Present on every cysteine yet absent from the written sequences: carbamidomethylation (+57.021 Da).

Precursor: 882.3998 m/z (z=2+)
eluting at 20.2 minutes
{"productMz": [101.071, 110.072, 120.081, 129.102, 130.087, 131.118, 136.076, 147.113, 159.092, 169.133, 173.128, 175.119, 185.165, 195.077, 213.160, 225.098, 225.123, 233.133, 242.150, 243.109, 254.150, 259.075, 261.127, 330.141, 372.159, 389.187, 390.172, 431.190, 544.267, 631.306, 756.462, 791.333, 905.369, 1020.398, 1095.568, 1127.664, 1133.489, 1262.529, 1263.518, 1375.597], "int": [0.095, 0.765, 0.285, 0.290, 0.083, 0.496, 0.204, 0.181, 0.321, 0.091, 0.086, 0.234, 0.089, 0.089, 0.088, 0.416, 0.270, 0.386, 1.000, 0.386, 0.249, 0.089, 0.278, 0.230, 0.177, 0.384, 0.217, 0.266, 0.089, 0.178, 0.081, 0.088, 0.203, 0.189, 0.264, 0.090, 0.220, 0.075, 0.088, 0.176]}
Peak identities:
101.071 → imm Q
110.072 → imm H
225.098 → y2-H2O
225.123 → b2-NH3
233.133 → M(+15.99)L-CO internal
242.150 → b2
243.109 → y2
261.127 → M(+15.99)L internal
330.141 → y3
372.159 → b3-NH3
389.187 → b3
431.190 → y4
544.267 → y5
631.306 → b5
791.333 → y7
905.369 → y8
1020.398 → y9
1133.489 → b9
1262.529 → y11
1375.597 → y12
Top candidate: LQM(+15.99)LELDNCSLTSHS - 0.99
Molecular formula: C71H118N20O28S2
Share of listed intensity explained: 62%
Backbone bonds with an ion: 12 of 14
Taxon: Mus musculus
Termini: one end was not made by the enzyme
Residues the ladder does not order: L1-Q2, H14-S15

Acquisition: Origin (species): Mus musculus. The digestion used trypsin. The instrument was Q Exactive HF, and the fragmentation method was HCD.